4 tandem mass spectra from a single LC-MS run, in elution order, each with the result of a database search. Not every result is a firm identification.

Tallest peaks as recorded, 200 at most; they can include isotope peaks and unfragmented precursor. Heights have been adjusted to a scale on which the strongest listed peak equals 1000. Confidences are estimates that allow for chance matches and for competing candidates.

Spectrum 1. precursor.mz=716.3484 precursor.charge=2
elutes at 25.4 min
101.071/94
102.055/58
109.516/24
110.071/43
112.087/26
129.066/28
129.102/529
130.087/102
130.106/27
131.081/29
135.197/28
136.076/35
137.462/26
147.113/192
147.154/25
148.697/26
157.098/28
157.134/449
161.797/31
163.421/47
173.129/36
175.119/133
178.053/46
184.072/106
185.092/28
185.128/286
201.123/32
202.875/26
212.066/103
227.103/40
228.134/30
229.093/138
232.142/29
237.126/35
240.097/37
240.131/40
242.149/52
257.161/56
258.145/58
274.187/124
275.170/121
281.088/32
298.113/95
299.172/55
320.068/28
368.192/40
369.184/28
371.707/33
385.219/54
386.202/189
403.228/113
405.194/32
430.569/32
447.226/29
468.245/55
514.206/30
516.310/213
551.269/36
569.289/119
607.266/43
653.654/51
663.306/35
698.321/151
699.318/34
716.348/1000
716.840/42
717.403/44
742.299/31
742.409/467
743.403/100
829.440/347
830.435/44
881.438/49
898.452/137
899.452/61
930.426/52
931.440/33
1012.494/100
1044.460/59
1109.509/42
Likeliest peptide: ALNEC[+71.0371]SPELQQK as its M+1 isotope
ID confidence: fairly high
Other contenders: ALN[+0.9840]EC[+71.0371]SPELQQK, very low
Fragment matches for the leading candidate:
ion	m/z
imm. Q	101.071
imm. E	102.055
y1-H2O	129.102
y1-NH3	130.087
y1-H2O+i	130.106
y1	147.113
internal-SP-CO	157.098
a2	157.134
internal-SP	185.092
b2	185.128
internal-PE	227.103
internal-LN	228.134
internal-LQ	242.149
y2-H2O	257.161
y2-NH3	258.145
y2	275.170
b3	299.172
y6(2+)	371.707
y3-H2O	385.219
y3-NH3	386.202
y3	403.228
internal-PELQ	468.245
y4	516.310
y6	742.409
y7	829.440

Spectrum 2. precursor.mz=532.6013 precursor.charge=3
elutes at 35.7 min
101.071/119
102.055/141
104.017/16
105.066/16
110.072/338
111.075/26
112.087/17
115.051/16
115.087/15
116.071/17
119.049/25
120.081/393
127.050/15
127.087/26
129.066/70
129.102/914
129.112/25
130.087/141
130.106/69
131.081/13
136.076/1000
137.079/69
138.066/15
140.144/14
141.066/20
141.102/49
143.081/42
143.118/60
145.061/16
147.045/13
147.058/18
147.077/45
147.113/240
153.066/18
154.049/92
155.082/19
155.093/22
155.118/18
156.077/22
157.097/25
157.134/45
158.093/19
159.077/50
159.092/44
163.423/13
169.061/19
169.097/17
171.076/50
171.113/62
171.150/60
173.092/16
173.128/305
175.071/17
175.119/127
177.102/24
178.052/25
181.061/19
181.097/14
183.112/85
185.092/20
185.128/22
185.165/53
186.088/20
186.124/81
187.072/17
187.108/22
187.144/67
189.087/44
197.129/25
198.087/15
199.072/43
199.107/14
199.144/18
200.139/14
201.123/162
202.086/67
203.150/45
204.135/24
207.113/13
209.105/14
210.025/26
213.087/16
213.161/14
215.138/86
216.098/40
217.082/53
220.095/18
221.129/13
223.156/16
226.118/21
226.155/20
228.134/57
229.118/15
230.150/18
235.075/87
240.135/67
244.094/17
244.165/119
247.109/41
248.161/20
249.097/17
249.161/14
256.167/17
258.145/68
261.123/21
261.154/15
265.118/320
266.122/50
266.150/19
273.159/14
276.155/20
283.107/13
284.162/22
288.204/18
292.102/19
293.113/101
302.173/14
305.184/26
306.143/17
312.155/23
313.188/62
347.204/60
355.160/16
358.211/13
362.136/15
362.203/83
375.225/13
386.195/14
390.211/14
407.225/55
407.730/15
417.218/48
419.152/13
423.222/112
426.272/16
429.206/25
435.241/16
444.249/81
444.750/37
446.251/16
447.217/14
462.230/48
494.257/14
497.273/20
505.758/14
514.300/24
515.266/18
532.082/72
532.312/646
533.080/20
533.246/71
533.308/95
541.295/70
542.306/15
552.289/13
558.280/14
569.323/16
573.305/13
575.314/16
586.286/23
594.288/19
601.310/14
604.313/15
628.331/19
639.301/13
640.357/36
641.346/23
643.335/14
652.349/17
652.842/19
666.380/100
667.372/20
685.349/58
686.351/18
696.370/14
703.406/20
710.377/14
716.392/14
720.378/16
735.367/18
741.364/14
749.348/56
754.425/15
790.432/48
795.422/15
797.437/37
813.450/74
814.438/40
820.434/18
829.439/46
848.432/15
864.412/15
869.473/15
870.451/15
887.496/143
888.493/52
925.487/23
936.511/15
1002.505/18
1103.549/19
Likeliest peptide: YESLTDPSK(+56.03)LDSGK
ID confidence: low
Fragment matches:
ion	m/z
imm. E	102.055
y1-H2O	129.102
y1-NH3	130.087
y1-H2O+i	130.106
imm. Y	136.076
imm. Y+i	137.079
y1	147.113
y2-H2O	186.124
y2-NH3	187.108
y2	204.135
a2	265.118
a2+i	266.122
y3-H2O	273.159
internal-SLT-H2O	284.162
b2	293.113
internal-SLT	302.173
b3-H2O	362.136
y8-H2O(2+)	435.241
y8(2+)	444.249
y8(2+)+i	444.750
y10(2+)	552.289
b5	594.288
y12-H2O(2+)	643.335
y12(2+)	652.349
y6	703.406
y7	790.432
y8-H2O	869.473
y8-NH3	870.451
y8	887.496
y8+i	888.493
y9	1002.505
y10	1103.549

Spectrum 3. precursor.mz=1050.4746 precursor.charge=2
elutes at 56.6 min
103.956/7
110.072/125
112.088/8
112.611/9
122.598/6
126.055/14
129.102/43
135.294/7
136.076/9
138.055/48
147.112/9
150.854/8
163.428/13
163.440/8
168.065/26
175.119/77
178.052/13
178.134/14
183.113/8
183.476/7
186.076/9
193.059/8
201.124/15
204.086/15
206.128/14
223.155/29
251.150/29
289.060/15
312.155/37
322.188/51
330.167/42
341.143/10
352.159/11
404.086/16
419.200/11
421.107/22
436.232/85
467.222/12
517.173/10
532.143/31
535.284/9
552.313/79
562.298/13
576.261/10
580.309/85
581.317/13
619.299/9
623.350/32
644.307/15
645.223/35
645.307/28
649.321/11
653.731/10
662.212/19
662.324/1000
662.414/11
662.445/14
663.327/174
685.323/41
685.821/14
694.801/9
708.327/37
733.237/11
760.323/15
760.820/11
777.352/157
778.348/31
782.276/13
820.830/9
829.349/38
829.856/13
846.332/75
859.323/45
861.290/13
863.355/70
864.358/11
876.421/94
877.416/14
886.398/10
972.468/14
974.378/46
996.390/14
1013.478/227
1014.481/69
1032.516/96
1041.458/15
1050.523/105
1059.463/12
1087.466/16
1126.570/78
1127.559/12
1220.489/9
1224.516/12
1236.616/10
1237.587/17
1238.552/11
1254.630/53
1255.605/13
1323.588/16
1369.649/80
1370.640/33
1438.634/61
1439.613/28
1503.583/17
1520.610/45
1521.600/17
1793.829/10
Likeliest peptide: LSELHC[+47.9847]DQLHVDPENFR
ID confidence: low
Fragment matches:
ion	m/z
imm. H	110.072
imm. R-NH3	112.088
y1	175.119
b2-H2O	183.113
b2	201.124
internal-LH-CO	223.155
internal-LH	251.150
internal-HC[+47.9847]	289.060
b3-H2O	312.155
y2	322.188
b3	330.167
internal-PEN	341.143
internal-HVD	352.159
internal-HC[+47.9847]D	404.086
y3-NH3	419.200
y3	436.232
internal-SELH	467.222
internal-LHC[+47.9847]D	517.173
internal-HC[+47.9847]DQ	532.143
a5	552.313
b5-H2O	562.298
b5	580.309
b5+i	581.317
y10-NH3(2+)	619.299
y5-H2O	644.307
y5-NH3	645.307
y5	662.324
y5+i	663.327
y11(2+)	685.323
y11(2+)+i	685.821
y6-NH3	760.323
y6	777.352
y6+i	778.348
y13-NH3(2+)	820.830
y13(2+)	829.349
y13(2+)+i	829.856
b7	846.332
y7	876.421
b8	974.378
y8	1013.478
y8+i	1014.481
precursor-H2O(2+)	1041.458
b9	1087.466
y9	1126.570
b10	1224.516
y10-H2O	1236.616
y10-NH3	1237.587
y10	1254.630
b11	1323.588
y11	1369.649
b12	1438.634

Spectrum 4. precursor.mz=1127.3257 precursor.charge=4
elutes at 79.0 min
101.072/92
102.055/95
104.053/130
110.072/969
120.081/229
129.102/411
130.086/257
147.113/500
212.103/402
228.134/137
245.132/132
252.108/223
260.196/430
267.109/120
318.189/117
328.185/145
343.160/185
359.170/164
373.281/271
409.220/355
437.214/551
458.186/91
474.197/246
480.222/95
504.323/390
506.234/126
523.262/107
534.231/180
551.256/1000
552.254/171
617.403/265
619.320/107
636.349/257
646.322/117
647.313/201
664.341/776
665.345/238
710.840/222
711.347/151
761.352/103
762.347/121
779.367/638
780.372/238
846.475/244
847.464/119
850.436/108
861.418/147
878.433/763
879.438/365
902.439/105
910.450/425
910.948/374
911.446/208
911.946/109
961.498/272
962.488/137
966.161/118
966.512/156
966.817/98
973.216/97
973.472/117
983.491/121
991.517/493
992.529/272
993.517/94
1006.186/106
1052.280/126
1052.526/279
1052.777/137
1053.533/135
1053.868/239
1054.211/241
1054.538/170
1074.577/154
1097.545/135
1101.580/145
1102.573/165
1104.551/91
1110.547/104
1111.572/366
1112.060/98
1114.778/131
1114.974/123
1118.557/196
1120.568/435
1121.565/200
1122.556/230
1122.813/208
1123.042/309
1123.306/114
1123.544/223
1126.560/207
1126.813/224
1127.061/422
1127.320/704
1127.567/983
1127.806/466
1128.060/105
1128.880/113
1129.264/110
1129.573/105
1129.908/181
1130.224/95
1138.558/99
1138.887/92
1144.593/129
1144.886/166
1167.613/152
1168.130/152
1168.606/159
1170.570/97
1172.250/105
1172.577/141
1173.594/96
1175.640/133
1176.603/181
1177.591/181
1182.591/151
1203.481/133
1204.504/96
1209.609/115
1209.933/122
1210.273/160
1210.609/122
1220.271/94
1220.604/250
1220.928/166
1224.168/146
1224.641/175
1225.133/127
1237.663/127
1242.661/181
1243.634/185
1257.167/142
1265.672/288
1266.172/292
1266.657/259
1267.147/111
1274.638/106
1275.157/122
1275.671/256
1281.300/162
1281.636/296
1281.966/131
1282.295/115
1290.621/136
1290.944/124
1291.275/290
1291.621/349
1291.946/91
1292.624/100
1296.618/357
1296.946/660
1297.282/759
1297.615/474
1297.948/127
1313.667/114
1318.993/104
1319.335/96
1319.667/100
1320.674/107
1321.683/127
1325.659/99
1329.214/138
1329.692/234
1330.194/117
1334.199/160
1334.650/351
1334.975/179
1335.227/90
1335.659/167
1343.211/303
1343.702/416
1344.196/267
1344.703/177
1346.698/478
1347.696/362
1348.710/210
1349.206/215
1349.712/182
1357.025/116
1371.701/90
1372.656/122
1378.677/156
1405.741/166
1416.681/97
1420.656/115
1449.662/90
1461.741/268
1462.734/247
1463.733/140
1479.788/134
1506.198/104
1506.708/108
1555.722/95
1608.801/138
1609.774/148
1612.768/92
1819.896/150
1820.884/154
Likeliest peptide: LGEHNIDVLEGNEQFINAAKIITHQNFNGNTLDNDIMLIK
ID confidence: medium
Fragment matches:
ion	m/z
imm. Q	101.072
imm. E	102.055
imm. M	104.053
imm. H	110.072
imm. F	120.081
y1-H2O	129.102
y1-NH3	130.086
y1	147.113
internal-NI	228.134
internal-IM	245.132
internal-HN	252.108
y2	260.196
internal-EH	267.109
internal-IDV	328.185
internal-NID	343.160
y3	373.281
a4	409.220
b4	437.214
internal-LDND	458.186
internal-HNID	480.222
y4	504.323
a5	523.262
b5-NH3	534.231
b5	551.256
b5+i	552.254
y5	617.403
y11-H2O(2+)	636.349
b12(2+)	646.322
b6-NH3	647.313
b6	664.341
b6+i	665.345
b13(2+)	710.840
b13(2+)+i	711.347
b7-H2O	761.352
b7-NH3	762.347
b7	779.367
b7+i	780.372
y7	846.475
a8	850.436
y15(2+)	861.418
b8	878.433
b8+i	879.438
y8	961.498
b9	991.517
b9+i	992.529
y9	1074.577
b10-H2O	1102.573
y29(3+)	1110.547
b10	1120.568
b10+i	1121.565
precursor-H2O(4+)	1122.813
precursor(4+)	1127.320
precursor(4+)+i	1127.567
y30(3+)	1129.573
y30(3+)+i	1129.908
b21-H2O(2+)	1144.593
b31(3+)	1144.886
y10	1175.640
b11	1177.591
b32(3+)	1182.591
y22(2+)	1257.167
b24-NH3(2+)	1320.674
b24(2+)	1329.214
y12-NH3	1329.692
y12	1346.698
y12+i	1347.696
y12+2i	1348.710
y12+3i	1349.712
b37(3+)	1378.677
b13	1420.656
y26(2+)	1479.788

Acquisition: Species: Sus scrofa domesticus. The sample: strain: primary endometrial cells; material: extracellular vesicles from cell culture medium; medium: DMEM without fetal bovine serum. The digest was prepared with trypsin. The mass spectrometer used for acquisition was Q Exactive.